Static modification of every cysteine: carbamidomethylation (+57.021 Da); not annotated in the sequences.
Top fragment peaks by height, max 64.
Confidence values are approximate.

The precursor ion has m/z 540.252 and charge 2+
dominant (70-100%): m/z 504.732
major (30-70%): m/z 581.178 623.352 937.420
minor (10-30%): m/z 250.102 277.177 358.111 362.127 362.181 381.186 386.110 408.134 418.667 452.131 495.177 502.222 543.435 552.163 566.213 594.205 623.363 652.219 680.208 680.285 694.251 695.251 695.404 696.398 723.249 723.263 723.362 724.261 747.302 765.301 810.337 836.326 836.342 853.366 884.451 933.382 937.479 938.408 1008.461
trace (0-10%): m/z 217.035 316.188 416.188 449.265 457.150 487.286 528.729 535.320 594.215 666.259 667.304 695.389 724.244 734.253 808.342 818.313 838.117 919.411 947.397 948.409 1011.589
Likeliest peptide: AAY[+79.9663]AHELPK
Conf.: very strong
PTMs: phosphorylation on Y3 | Calculated monoisotopic mass: 1078.4849 Da | Share of listed intensity explained: 47% | Bonds covered: 8 of 8 | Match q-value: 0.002 | Species: Homo sapiens | Precursor neutral mass: 1078.489 Da
Explained peaks: 623.352 -> y5, 937.420 -> y7 +Y[+79.9663]A, 1008.461 -> y8 +A, 504.732 -> y8(2+), 386.110 -> b3 +AAY[+79.9663], 457.150 -> b4 +A, 594.205 -> b5 +H, 723.249 -> b6 +E, 362.127 -> b6(2+), 836.326 -> b7 +L, 418.667 -> b7(2+), 933.382 -> b8 +P, 919.411 -> y7-H2O, 818.313 -> b7-H2O, 358.111 -> a3, 566.213 -> a5, 695.251 -> a6, 808.342 -> a7, 452.131 -> int. Y[+79.9663]AH, 581.178 -> int. Y[+79.9663]AHE

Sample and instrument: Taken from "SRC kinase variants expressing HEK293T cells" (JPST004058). The sample comes from Homo sapiens. Experimental condition: strain: HEK293T; material: cell lysate; extract: TiO2 phosphopeptide enrichment. Cleavage enzyme: trypsin.